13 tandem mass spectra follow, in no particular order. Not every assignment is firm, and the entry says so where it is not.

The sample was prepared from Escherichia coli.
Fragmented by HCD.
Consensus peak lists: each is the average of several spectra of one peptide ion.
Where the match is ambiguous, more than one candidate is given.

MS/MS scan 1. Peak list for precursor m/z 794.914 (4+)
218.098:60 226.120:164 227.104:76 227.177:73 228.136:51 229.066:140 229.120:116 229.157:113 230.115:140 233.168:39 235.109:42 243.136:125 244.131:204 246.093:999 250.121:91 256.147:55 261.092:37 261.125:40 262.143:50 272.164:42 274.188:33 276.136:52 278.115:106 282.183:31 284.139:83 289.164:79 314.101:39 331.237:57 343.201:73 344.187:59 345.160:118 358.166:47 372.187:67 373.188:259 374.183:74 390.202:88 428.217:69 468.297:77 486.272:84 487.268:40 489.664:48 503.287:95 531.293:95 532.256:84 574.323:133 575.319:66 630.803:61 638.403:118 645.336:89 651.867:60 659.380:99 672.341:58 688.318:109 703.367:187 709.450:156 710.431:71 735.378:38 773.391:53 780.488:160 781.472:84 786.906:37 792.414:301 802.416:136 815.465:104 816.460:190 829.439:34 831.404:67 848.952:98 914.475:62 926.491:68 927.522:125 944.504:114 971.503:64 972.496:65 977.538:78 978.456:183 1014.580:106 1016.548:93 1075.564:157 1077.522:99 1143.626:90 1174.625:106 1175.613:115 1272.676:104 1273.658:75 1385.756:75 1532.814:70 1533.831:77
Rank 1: MN[+0.9840]VPFQLADSALDKLFLEESFAAGLHALK, probability 0.65 or MNVPFQ[+0.9840]LADSALDKLFLEESFAAGLHALK, probability 0.30
From protein: Phosphoserine aminotransferase (serC, P23721)
Protein positions: 298-326
Assigned peaks for the first candidate: 331.237 y3, 468.297 y4, 638.403 y6, 709.450 y7, 780.488 y8, 1014.580 y10, 1143.626 y11, 1272.676 y12, 1385.756 y13, 1532.814 y14, 944.504 y26^3, 977.538 y27^3, 831.404 b7, 229.066 b2-H2O, 1273.658 y12 M+1, 1533.831 y14 M+1

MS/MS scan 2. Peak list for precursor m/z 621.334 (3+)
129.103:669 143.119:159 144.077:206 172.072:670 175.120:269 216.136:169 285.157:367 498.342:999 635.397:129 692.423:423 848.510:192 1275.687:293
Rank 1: NGLSSKPNESGVGHPILR, probability 0.90
From protein: Type I restriction enzyme EcoKI specificity subunit (hsdS, P05719)
Protein positions: 237-254
Assigned peaks: 175.120 y1, 498.342 y4, 635.397 y5, 692.423 y6, 848.510 y8, 1275.687 y12, 172.072 b2, 285.157 b3, 144.077 a2, 216.136 int. SK

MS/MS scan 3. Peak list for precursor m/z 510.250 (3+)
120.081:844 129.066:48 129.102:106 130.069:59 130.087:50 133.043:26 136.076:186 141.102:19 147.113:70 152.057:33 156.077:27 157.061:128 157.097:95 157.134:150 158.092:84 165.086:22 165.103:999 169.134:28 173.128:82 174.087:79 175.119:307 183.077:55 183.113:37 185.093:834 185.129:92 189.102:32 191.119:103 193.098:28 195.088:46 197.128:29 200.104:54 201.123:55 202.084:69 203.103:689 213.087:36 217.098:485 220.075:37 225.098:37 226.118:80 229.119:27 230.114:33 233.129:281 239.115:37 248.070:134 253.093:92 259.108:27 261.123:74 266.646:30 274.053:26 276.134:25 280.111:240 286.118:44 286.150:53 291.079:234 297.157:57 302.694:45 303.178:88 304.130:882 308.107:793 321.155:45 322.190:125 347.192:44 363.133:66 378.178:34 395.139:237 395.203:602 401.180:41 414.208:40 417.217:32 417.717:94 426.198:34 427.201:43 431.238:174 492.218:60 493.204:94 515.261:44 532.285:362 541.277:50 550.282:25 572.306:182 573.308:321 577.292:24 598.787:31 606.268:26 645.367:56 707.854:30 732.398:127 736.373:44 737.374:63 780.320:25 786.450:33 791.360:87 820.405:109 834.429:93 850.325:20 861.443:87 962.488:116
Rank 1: NSLDHTESLTQQR, probability 0.90
Assigned peaks: 175.119 y1, 303.178 y2, 431.238 y3, 532.285 y4, 266.646 y4^2, 645.367 y5, 732.398 y6, 861.443 y7, 962.488 y8, 550.282 y9^2, 707.854 y12^2, 202.084 b2, 158.092 y1-NH3, 286.150 y2-NH3, 414.208 y3-NH3, 515.261 y4-NH3, 541.277 y9-H2O^2, 598.787 y10-H2O^2, 297.157 b3-H2O, 780.320 b7-NH3, 174.087 a2

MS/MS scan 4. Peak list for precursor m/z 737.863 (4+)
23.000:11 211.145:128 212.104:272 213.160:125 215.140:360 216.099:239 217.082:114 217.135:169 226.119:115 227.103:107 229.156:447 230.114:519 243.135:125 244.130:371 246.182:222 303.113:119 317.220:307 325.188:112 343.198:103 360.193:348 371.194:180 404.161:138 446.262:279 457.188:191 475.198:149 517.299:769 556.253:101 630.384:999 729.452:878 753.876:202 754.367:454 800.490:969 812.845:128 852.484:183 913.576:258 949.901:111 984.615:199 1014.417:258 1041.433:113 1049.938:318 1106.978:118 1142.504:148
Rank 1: M[+15.9949]NTAVGDEGGYAPNLGSNAEALAVIAEAVK, probability 0.90
From protein: Enolase (eno, P0A6P9)
Protein positions: 202-231
Assigned peaks: 246.182 y2, 317.220 y3, 446.262 y4, 517.299 y5, 630.384 y6, 729.452 y7, 800.490 y8, 913.576 y9, 984.615 y10, 229.156 y2-NH3, 212.104 int. PN, 213.160 int. VI, 216.099 int. NT, 325.188 int. PNL, 371.194 int. AEAV

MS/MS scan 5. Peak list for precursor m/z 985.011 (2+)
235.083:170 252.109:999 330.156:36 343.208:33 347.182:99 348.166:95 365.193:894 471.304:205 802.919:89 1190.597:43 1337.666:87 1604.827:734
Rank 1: NHIPAVFSESTISDKPAR, probability 0.90
Assigned peaks: 343.208 y3, 471.304 y4, 1190.597 y11, 1337.666 y12, 1604.827 y15, 802.919 y15^2, 252.109 b2, 365.193 b3, 235.083 b2-NH3, 347.182 b3-H2O, 348.166 b3-NH3

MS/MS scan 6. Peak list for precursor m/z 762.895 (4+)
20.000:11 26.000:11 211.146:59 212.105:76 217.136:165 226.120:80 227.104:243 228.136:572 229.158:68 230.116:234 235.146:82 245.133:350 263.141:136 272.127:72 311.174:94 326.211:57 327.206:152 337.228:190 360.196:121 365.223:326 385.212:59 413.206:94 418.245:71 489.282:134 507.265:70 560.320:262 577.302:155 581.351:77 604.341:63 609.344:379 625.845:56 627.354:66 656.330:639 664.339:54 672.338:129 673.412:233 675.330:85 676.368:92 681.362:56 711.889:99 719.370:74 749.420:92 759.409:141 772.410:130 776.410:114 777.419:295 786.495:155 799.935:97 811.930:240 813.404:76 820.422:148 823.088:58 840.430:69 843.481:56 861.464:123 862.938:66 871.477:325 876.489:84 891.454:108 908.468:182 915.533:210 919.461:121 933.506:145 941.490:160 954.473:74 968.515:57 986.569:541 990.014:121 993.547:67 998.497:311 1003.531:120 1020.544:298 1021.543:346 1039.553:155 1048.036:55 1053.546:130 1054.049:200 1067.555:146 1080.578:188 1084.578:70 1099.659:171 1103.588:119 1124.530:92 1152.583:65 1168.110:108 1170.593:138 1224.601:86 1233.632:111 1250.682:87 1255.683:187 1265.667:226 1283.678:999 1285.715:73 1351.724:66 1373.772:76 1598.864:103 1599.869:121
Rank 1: NIVGSLMEVGAHNQPESWIAELLAAKDR, probability 0.90
From protein: tRNA pseudouridine synthase A (truA, P07649)
Protein positions: 206-233
Assigned peaks: 418.245 y3, 489.282 y4, 560.320 y5, 673.412 y6, 786.495 y7, 915.533 y8, 986.569 y9, 1099.659 y10, 1598.864 y14, 799.935 y14^2, 1053.546 y19^2, 228.136 b2, 327.206 b3, 1224.601 y22-NH3^2, 1054.049 y19^2 M+1, 1599.869 y14 M+1

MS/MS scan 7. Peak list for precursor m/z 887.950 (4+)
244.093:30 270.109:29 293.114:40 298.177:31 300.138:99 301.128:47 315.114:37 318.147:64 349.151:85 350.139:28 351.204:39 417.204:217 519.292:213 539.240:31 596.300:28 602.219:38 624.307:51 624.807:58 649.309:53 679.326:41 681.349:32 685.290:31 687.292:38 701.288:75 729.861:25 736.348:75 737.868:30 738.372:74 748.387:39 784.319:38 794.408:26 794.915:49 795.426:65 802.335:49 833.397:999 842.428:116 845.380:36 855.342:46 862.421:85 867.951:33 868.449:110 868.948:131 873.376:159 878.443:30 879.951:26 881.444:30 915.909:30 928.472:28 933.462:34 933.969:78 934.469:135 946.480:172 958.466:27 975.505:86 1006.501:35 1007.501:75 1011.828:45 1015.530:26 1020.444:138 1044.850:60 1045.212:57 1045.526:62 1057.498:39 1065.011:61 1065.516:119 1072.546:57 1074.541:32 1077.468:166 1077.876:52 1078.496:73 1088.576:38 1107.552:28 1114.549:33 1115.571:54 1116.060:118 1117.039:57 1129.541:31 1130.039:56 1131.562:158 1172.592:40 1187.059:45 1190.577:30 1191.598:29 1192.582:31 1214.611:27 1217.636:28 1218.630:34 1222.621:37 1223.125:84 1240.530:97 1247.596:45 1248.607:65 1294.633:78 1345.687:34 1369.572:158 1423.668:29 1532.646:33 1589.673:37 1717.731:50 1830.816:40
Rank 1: MSVVVAENTEHHQLVC[+57.0215]KGALQEILNVC[+57.0215]SQVR, probability 0.90
From protein: Magnesium-transporting ATPase, P-type 1 (mgtA, P0ABB8)
Protein positions: 452-482
Assigned peaks: 649.309 y5, 748.387 y6, 862.421 y7, 975.505 y8, 1088.576 y9, 1217.636 y10, 1345.687 y11, 729.861 y12^2, 1011.828 y26^3, 1044.850 y27^3, 1077.876 y28^3, 318.147 b3, 417.204 b4, 934.469 b25^3, 845.380 y7-NH3, 958.466 y8-NH3, 300.138 b3-H2O, 1222.621 b22-NH3^2, 1218.630 y10 M+1, 1223.125 b22-NH3^2 M+1

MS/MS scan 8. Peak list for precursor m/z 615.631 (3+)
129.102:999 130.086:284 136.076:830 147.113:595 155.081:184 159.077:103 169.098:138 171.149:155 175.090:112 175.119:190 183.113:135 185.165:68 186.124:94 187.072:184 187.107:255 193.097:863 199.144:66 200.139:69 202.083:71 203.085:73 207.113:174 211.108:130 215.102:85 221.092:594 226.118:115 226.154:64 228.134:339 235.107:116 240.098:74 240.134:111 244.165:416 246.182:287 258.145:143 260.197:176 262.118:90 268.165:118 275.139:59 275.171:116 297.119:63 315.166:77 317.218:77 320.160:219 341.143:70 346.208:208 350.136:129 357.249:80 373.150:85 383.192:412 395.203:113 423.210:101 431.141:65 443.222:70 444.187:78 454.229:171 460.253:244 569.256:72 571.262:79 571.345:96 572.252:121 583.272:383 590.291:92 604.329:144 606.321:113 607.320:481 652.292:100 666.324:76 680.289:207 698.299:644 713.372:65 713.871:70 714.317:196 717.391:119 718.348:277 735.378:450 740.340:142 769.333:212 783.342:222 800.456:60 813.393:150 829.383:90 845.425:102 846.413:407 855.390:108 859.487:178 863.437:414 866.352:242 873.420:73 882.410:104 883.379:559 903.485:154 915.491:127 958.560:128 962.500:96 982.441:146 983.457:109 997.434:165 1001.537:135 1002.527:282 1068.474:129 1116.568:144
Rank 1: PGIDAEDANVQQFNAQK, probability 0.99
From protein: Acidic protein MsyB (msyB, P25738)
Protein positions: 23-39
Assigned peaks: 147.113 y1, 275.171 y2, 346.208 y3, 460.253 y4, 607.320 y5, 735.378 y6, 863.437 y7, 962.500 y8, 155.081 b2, 268.165 b3, 383.192 b4, 454.229 b5, 583.272 b6, 698.299 b7, 769.333 b8, 883.379 b9, 982.441 b10, 129.102 y1-H2O, 130.086 y1-NH3, 258.145 y2-NH3, 443.222 y4-NH3, 590.291 y5-NH3, 718.348 y6-NH3, 846.413 y7-NH3, 680.289 b7-H2O, 866.352 b9-NH3, 855.390 a9, 431.141 int. DAED, 983.457 b10 M+1

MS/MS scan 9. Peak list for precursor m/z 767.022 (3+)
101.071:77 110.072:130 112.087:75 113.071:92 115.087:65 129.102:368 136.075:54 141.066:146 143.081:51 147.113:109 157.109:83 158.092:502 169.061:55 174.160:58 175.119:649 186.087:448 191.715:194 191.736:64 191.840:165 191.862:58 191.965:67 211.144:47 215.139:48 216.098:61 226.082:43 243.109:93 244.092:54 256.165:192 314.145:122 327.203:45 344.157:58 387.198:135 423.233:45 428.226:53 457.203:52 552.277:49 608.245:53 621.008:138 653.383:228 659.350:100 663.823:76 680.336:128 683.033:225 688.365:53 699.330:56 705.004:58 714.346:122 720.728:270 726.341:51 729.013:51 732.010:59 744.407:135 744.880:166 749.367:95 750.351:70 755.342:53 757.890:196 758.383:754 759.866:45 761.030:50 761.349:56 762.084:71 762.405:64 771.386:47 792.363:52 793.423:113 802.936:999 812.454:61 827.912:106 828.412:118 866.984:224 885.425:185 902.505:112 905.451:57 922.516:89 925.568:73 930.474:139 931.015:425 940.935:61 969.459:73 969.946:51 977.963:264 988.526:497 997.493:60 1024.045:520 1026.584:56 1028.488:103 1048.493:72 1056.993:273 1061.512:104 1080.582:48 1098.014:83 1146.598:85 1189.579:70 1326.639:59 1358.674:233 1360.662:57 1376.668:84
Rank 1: N[+0.9840]AGTGQDNLTHQMHLQETFR, probability 0.98
From protein: 2-oxoadipate dioxygenase/decarboxylase (ydcJ, P76097)
Protein positions: 312-331
Assigned peaks: 175.119 y1, 423.233 y3, 552.277 y4, 680.336 y5, 793.423 y6, 930.474 y7, 1061.512 y8, 1189.579 y9, 1326.639 y10, 663.823 y10^2, 714.346 y11^2, 827.912 y13^2, 885.425 y14^2, 977.963 y16^2, 1028.488 y17^2, 1056.993 y18^2, 705.004 y18^3, 244.092 b3, 157.109 y1-H2O, 158.092 y1-NH3, 940.935 y15-NH3^2, 969.459 y16-NH3^2, 1048.493 y18-NH3^2, 169.061 b2-H2O, 226.082 b3-H2O, 216.098 a3, 761.349 precursor-NH3^3, 344.157 int. GTGQ, 101.071 Imm-Q, 110.072 Imm-H, 112.087 Imm-R-NH3, 828.412 y13^2 M+1, 969.946 y16-NH3^2 M+1

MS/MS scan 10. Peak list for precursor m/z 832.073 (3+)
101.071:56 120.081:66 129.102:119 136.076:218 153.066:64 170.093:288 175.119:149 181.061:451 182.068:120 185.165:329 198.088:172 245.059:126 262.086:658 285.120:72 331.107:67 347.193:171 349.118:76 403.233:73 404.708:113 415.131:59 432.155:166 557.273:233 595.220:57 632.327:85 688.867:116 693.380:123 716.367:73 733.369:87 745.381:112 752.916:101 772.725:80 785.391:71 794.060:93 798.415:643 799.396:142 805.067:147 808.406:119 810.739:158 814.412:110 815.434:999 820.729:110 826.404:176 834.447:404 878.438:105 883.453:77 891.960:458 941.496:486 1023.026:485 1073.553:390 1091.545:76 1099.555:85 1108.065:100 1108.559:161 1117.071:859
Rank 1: NM[+15.9949]STYVDYKINLLDDNRFTR, probability 0.99
Assigned peaks: 175.119 y1, 693.380 y5, 347.193 y5^2, 808.406 y6, 404.708 y6^2, 632.327 y10^2, 688.867 y11^2, 752.916 y12^2, 834.447 y13^2, 891.960 y14^2, 941.496 y15^2, 1023.026 y16^2, 1073.553 y17^2, 1117.071 y18^2, 794.060 y19^3, 262.086 b2, 349.118 b3, 883.453 y14-NH3^2, 1108.065 y18-H2O^2, 1108.559 y18-NH3^2, 198.088 b2-CH4SO, 245.059 b2-NH3, 285.120 b3-CH4SO, 331.107 b3-H2O, 432.155 b4-H2O, 595.220 b5-H2O, 810.739 precursor-CH4SO^3, 826.404 precursor-NH3^3, 120.081 Imm-F, 136.076 Imm-Y

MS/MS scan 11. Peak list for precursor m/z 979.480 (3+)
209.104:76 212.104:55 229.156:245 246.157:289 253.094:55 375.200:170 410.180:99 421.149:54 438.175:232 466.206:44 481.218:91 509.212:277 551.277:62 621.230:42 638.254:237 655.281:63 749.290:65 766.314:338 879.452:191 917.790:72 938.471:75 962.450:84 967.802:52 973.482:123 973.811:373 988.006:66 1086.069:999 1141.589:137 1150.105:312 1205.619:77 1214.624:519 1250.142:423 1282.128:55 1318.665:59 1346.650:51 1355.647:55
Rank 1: NADHAEQPVVNYLLAAEAAQQRGDEAR, probability 0.90
From protein: Protein HemY (hemY, P0ACB7)
Protein positions: 110-136
Assigned peaks: 246.157 y2, 375.200 y3, 551.277 y10^2, 938.471 y17^2, 988.006 y18^2, 1086.069 y20^2, 1150.105 y21^2, 1214.624 y22^2, 1250.142 y23^2, 1318.665 y24^2, 879.452 y24^3, 917.790 y25^3, 438.175 b4, 509.212 b5, 638.254 b6, 766.314 b7, 962.450 b9, 1355.647 y13-NH3, 1141.589 y21-NH3^2, 1205.619 y22-H2O^2, 421.149 b4-NH3, 621.230 b6-NH3, 749.290 b7-NH3, 410.180 a4, 481.218 a5, 973.482 precursor-H2O^3, 973.811 precursor-NH3^3, 209.104 int. HA, 253.094 int. DH, 466.206 int. HAEQ

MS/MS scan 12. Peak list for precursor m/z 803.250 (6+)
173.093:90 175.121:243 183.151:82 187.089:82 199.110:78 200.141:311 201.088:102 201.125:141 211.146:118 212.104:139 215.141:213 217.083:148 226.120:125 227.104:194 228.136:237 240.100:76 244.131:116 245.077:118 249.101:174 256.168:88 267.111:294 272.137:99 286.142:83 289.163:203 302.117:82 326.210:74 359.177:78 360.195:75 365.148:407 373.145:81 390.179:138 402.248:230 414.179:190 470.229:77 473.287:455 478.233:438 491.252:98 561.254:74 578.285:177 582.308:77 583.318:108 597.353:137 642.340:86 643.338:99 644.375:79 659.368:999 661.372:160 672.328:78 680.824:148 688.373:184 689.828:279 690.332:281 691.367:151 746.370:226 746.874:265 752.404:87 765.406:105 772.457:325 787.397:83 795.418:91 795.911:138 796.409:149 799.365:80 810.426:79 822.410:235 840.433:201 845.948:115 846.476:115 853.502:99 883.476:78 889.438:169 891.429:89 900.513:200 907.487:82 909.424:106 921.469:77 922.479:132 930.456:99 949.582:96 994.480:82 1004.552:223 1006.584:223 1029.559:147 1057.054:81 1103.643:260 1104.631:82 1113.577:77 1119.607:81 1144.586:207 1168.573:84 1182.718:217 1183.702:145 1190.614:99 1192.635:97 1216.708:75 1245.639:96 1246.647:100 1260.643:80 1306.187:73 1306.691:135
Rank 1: NIILAAHTTHDHIVHFYQLSALDWVDITSALQADPTKASEMLK, probability 0.60
Assigned peaks: 907.487 y8, 1004.552 y9, 1190.614 y11, 795.418 y15^2, 845.948 y16^2, 765.406 y41^6, 228.136 b2, 1306.187 b23^2, 1306.691 b12-H2O, 200.141 a2, 795.911 y15^2 M+1, 796.409 y15^2 M+2

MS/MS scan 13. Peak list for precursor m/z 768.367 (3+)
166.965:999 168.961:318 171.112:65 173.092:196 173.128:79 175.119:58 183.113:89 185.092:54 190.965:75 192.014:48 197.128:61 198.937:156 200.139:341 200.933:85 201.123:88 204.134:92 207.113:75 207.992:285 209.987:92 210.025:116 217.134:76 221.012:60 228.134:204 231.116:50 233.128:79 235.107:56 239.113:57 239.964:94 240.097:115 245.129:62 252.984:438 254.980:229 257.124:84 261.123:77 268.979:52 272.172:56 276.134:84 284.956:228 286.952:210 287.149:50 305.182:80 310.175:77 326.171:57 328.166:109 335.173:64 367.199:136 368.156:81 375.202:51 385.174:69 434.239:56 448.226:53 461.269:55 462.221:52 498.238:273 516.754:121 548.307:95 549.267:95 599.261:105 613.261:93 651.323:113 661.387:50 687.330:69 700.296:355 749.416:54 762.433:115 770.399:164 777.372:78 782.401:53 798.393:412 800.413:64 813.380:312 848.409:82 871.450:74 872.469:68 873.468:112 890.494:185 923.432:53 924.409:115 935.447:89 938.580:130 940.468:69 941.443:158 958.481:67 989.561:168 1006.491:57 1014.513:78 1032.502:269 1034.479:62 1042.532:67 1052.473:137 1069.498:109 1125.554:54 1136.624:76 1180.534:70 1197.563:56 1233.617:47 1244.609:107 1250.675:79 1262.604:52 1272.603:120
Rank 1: NLDDKTIASFQ[+0.9840]QQLSDMGYK, probability 0.85 or NLDDKTIASFQQ[+0.9840]QLSDMGYK, probability 0.10
From protein: Isocitrate lyase (aceA, P0A9G6)
Protein positions: 327-346
Assigned peaks for the first candidate: 310.175 y2, 367.199 y3, 498.238 y4, 613.261 y5, 700.296 y6, 813.380 y7, 941.443 y8, 1069.498 y9, 228.134 b2, 687.330 b6, 800.413 b7, 871.450 b8, 958.481 b9, 924.409 y8-NH3, 462.221 y8-H2O^2, 1052.473 y9-NH3, 1180.534 y10-H2O, 782.401 b7-H2O, 940.468 b9-H2O, 200.139 a2